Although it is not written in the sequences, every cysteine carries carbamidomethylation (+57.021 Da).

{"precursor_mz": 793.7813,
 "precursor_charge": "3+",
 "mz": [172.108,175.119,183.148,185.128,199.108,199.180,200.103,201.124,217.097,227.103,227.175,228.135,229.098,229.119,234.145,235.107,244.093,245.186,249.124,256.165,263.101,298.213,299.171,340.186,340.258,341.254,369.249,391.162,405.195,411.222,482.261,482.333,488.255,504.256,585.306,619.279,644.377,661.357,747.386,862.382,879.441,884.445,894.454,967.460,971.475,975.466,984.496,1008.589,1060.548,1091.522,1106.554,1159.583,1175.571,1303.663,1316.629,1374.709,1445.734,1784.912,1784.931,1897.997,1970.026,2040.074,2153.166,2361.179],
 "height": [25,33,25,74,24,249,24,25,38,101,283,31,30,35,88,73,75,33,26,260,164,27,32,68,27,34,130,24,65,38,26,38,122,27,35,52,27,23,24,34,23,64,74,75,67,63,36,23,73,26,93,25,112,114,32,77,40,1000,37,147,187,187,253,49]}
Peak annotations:
- 175.119: y1 +R
- 644.377: y5
- 1060.548: y8 +WTE
- 1175.571: y9 +D
- 1303.663: y10 +K
- 1374.709: y11 +A
- 1445.734: y12 +A
- 1784.912: y15 +PEI
- 1897.997: y16 +I
- 2040.074: y18 +AA
- 2153.166: y19 +I
- 227.175: b2 +IL
- 340.258: b3 +I
- 482.333: b5 +AA
- 884.445: y15-NH3++
- 199.180: a2
- 185.128: int. IA
- 199.108: int. PE-CO
- 227.103: int. PE
- 228.135: int. IN
- 244.093: int. NE
- 256.165: int. IAA
- 298.213: int. LIA
- 340.186: int. IPE
- 369.249: int. LIAA
- 411.222: int. AIPE
- 482.261: int. PEIAA
Sequence: ILIAAIPEIAAKDWTEIINER
Reliability: 0.99
Precursor mass error: +0.5 ppm
Bonds covered: 11 of 20
Taxon: Nematostella vectensis
Order not fixed by the main ion series: P7-I9, W14-E16, I17-E20

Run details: Species: Nematostella vectensis. enzyme=trypsin. The instrument used was Q Exactive. Fragments with a clear isotope pattern were recalculated as singly charged ions.